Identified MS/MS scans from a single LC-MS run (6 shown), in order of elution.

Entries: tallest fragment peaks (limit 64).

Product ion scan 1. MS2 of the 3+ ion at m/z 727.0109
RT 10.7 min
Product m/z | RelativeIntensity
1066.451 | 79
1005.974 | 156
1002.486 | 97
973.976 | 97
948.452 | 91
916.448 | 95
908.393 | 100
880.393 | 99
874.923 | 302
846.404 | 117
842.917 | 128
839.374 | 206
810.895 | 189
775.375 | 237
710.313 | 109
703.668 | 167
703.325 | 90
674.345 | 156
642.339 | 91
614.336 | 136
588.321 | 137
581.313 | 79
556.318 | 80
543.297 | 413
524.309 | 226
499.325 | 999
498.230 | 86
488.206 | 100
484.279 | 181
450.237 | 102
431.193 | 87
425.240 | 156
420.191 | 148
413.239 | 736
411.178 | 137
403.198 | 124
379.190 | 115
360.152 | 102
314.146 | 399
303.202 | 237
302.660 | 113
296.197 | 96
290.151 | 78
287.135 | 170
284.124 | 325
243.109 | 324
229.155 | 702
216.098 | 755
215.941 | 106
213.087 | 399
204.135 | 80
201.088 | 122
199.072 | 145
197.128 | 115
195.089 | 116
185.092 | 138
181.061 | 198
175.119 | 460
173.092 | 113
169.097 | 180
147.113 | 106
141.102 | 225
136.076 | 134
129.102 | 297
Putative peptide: APDFGAASDGDGDRNM[Oxidation]IIGKR, 90%
PTMs: oxidation on M16; Chemical formula: C89H143N29O33S; Mass error: -0.7 ppm; Protein's organism: Brachypodium distachyon
Explained peaks: 141.102 a2, 169.097 b2, 175.119 y1, 284.124 b3, 287.135 int(GAAS), 403.198 a4, 431.193 b4, 556.318 y10-CH4SO^2+, 588.321 y10^2+, 674.345 y12^2+, 775.375 y14^2+, 810.895 y15^2+, 846.404 y16^2+, 874.923 y17^2+, 948.452 y18^2+, 973.976 y19-CH4SO^2+, 1005.974 y19^2+

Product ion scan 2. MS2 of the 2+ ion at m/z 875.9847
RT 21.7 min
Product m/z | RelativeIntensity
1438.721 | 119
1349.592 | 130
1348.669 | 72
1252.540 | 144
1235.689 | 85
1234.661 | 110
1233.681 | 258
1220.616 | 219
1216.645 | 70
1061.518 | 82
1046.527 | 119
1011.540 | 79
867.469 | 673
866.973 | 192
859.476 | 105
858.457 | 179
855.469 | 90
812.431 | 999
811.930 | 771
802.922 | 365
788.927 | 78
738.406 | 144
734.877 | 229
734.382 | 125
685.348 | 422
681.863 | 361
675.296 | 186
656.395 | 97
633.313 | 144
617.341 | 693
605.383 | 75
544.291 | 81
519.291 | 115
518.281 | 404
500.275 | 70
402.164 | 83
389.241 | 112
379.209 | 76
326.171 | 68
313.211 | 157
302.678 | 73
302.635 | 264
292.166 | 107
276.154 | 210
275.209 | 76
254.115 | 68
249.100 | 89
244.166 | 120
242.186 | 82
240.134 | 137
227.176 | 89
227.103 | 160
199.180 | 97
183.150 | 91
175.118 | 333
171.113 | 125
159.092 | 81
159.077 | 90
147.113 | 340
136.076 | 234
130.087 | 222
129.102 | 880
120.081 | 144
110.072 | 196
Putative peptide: RRPYSVVLFDEIEK, 90%
PTMs: none; Chemical formula: C80H127N21O23; Mass error: +7.7 ppm
Explained peaks: 120.081 imm(F), 129.102 y1-H2O, 130.087 y1-NH3, 136.076 imm(Y), 147.113 y1, 276.154 y2, 313.211 b2, 389.241 y3, 500.275 y4-H2O, 518.281 y4, 617.341 b10^2+, 633.313 y5, 681.863 b11^2+, 738.406 b12^2+, 788.927 y13-H2O^2+, 802.922 b13^2+, 866.973 prec-H2O^2+, 867.469 prec-NH3^2+, 1216.645 b10-NH3, 1233.681 b10, 1438.721 y12

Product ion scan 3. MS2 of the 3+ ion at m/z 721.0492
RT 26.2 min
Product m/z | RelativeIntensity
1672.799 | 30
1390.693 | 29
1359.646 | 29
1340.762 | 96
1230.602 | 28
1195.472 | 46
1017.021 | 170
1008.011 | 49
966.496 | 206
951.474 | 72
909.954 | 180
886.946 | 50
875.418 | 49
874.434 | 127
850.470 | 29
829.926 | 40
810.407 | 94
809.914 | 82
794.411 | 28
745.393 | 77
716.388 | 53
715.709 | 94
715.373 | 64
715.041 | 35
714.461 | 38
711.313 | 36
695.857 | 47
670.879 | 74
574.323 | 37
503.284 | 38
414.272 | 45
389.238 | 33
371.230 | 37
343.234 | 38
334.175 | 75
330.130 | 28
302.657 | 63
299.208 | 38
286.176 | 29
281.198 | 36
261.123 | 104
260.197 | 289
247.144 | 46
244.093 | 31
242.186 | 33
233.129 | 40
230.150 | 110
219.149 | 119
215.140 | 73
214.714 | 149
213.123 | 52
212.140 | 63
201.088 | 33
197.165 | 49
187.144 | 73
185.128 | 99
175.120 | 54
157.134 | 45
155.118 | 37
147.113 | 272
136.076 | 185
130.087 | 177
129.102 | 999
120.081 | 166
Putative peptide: KTLAEEVNAAFRDAAANELK, 99%
PTMs: none; Chemical formula: C93H153N27O32; Mass error: +3.8 ppm; Protein's organism: Brachypodium distachyon
Explained peaks: 120.081 imm(F), 129.102 y1-H2O, 130.087 y1-NH3, 147.113 y1, 157.134 int(LA-CO), 185.128 int(LA), 187.144 int(TL-CO), 201.088 int(AE), 212.140 b2-H2O, 213.123 b2-NH3, 215.140 int(TL), 230.150 b2, 242.186 y2-H2O, 244.093 int(NE), 260.197 y2, 286.176 int(TLA), 330.130 int(AEE), 343.234 b3, 371.230 y3-H2O, 389.238 y3, 414.272 b4, 503.284 y4, 574.323 y5, 695.857 y13^2+, 715.041 prec-H2O^3+, 715.373 prec-NH3^3+, 715.709 prec-NH3^3+ M+1, 716.388 y7, 745.393 y14^2+, 794.411 b15^2+, 809.914 y15^2+, 829.926 b16^2+, 874.434 y16^2+, 886.946 b17^2+, 909.954 y17^2+, 951.474 b18^2+, 966.496 y18^2+, 1008.011 b19^2+, 1017.021 y19^2+, 1390.693 y13

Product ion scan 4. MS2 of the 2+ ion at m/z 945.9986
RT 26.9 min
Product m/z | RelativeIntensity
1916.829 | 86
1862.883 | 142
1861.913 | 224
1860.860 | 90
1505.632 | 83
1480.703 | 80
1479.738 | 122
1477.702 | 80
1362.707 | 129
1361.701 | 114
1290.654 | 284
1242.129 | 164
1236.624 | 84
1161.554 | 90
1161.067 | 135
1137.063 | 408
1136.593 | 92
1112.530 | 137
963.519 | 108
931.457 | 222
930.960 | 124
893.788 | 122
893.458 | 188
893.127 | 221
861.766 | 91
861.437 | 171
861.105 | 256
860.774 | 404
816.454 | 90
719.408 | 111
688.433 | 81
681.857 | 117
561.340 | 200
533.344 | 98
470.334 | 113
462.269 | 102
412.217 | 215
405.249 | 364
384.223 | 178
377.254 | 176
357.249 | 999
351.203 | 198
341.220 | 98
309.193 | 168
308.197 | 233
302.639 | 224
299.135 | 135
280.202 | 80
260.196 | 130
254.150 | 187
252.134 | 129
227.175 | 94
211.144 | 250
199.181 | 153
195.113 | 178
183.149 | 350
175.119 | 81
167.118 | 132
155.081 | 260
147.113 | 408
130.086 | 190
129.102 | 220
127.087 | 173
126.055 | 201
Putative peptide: IINAGGEC[Carbamidomethyl]LTFDQLALR, 90%
PTMs: carbamidomethylation on C8; Chemical formula: C82H135N23O26S; Mass error: +8.3 ppm; Protein's organism: Brachypodium distachyon
Explained peaks: 175.119 y1, 199.181 a2, 227.175 b2, 341.220 b3, 963.519 y8, 1236.624 y10, 1479.738 y13
Probable co-eluting peptide: VGPPPLPSGGLPGTENSDEARDFALPLK, 3+, precursor 944.50. Ions: 147.113 y1, 254.150 b3, 260.196 y2, 351.203 b4, 357.249 y3, 470.334 y4, 561.340 b6, 1361.701 y12

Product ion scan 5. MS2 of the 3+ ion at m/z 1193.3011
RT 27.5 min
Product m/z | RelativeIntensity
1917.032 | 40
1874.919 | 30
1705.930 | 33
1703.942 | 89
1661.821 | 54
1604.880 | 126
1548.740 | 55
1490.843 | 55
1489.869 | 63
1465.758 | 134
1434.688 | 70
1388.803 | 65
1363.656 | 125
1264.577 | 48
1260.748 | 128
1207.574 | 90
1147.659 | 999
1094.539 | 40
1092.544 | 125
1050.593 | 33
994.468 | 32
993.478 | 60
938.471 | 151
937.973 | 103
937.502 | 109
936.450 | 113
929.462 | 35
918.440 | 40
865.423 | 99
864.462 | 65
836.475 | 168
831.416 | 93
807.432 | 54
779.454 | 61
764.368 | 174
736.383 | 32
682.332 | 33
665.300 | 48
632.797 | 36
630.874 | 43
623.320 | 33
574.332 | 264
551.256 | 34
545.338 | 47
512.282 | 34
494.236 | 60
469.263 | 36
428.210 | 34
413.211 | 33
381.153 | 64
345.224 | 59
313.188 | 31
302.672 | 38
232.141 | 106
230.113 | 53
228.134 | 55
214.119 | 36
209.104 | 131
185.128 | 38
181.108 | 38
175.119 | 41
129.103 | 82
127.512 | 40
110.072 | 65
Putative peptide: HAGDLGNVTAGVDGVANINVVDTQIPLTGPHSIIGR, 99%
PTMs: none; Chemical formula: C154H253N47O51; Mass error: +4.6 ppm; Protein's organism: Brachypodium distachyon
Explained peaks: 110.072 imm(H), 175.119 y1, 181.108 a2, 209.104 b2, 214.119 int(NV), 228.134 int(NI), 230.113 int(TQ), 232.141 y2, 313.188 int(NVV), 345.224 y3, 381.153 b4, 413.211 int(ANIN), 469.263 y9^2+, 494.236 b5, 545.338 y5, 551.256 b6, 574.332 y11^2+, 630.874 y12^2+, 632.797 b14^2+, 665.300 b7, 682.332 b15^2+, 764.368 b8, 779.454 y7, 831.416 b18^2+, 836.475 y8, 865.423 b9, 918.440 b10-H2O, 929.462 b20-NH3^2+, 936.450 b10, 937.973 b20^2+, 938.471 b20^2+ M+1, 993.478 b11, 1050.593 y10, 1092.544 b12, 1147.659 y11, 1207.574 b13, 1260.748 y12, 1264.577 b14, 1363.656 b15, 1388.803 y13, 1434.688 b16, 1548.740 b17, 1604.880 y15, 1661.821 b18, 1703.942 y16, 1874.919 b20, 1917.032 y18

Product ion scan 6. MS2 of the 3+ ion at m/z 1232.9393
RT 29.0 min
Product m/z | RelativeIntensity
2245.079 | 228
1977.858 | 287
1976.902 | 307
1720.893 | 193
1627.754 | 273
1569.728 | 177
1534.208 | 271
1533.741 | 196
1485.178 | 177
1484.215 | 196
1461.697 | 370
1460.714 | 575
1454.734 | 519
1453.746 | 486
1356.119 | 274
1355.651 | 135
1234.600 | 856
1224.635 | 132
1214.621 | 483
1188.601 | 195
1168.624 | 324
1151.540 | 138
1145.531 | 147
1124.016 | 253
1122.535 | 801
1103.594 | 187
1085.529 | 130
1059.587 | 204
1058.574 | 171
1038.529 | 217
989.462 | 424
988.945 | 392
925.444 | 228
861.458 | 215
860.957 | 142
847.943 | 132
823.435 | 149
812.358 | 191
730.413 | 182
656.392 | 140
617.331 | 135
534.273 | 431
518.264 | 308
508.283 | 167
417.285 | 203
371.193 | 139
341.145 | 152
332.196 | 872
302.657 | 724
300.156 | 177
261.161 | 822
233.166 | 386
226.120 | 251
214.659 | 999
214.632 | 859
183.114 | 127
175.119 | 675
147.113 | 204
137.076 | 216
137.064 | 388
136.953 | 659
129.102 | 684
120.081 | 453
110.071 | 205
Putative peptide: FLAIDAVEKANSGHPGLPMGC[Carbamidomethyl]APMGHILYDEVMR, 90%
PTMs: carbamidomethylation on C21; Chemical formula: C162H254N44O47S4; Mass error: +6.5 ppm; Protein's organism: Brachypodium distachyon
Explained peaks: 110.071 imm(H), 120.081 imm(F), 175.119 y1, 233.166 a2, 261.161 b2, 300.156 int(AID), 332.196 b3, 371.193 int(AIDA), 534.273 y4, 730.413 b7, 812.358 y6, 860.957 b17^2+, 861.458 b17^2+ M+1, 925.444 y7, 988.945 y17^2+, 1038.529 y8, 1058.574 b10, 1059.587 b10 M+1, 1122.535 y20^2+, 1214.621 y10-H2O, 1453.746 b14, 1460.714 y12, 1484.215 y27^2+, 1533.741 y28^2+, 1720.893 b17, 1976.902 y17

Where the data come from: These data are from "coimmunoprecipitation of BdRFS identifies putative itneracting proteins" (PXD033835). The sample was obtained from Brachypodium distachyon. The study looks for proteins that interact with the Brachypodium distachyon Regulator of Stress and Flowering protein (BdRFS) in healthy leaf tissue. An N-terminally His-SUMO-tagged BdRFS, truncated by its first 45 residues to make it soluble, was used as bait for co-immunoprecipitation, and the eluted proteins were identified by LC-MS/MS. Conditions of this sample: material: leaf; health: healthy; extract: co-immunoprecipitation eluate, in-gel trypsin digest. Digestion was done with trypsin. MS instrument: Q Exactive HF | fragmentation: HCD.